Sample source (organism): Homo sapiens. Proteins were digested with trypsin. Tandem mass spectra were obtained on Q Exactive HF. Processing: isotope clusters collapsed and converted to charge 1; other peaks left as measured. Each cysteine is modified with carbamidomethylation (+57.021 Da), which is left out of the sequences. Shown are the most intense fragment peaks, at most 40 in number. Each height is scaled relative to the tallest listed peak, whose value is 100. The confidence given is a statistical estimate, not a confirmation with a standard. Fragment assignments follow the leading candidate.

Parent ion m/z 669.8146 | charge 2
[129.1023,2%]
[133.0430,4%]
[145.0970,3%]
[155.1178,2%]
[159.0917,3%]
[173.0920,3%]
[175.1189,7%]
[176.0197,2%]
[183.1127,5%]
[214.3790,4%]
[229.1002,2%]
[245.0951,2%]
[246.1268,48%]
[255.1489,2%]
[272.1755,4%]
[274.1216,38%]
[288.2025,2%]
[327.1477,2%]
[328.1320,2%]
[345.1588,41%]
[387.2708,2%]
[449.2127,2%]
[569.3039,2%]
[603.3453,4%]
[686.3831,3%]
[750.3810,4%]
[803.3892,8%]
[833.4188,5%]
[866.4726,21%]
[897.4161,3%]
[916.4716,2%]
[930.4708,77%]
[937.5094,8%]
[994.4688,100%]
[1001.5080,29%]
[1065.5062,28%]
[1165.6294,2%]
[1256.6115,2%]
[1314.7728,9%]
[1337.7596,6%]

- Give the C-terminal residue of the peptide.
  Arginine, symbol R.

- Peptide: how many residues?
  Number of residues: 11.

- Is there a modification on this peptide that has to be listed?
  Yes. Mods: oxidation on M5 and oxidation on M6.

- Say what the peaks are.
  175.1189 y1 +R
288.2025 y2 +I
387.2708 y3 +V
603.3453 y5 +SE
750.3810 y6 +M(ox)
897.4161 y7 +M(ox)
449.2127 y7++
994.4688 y8 +P
1065.5062 y9 +A
274.1216 b2 +CL
345.1588 b3 +A
686.3831 y6-CH4SO
833.4188 y7-CH4SO
930.4708 y8-CH4SO
1001.5080 y9-CH4SO
327.1477 b3-H2O
133.0430 a1
246.1268 a2
245.0951 int. PM(ox)

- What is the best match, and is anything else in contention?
  CLAPM(ox)M(ox)SEVIR 0.99

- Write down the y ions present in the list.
  y1, y2, y3, y5, y6, y7, y8 and y9.

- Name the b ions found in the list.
  b2 and b3.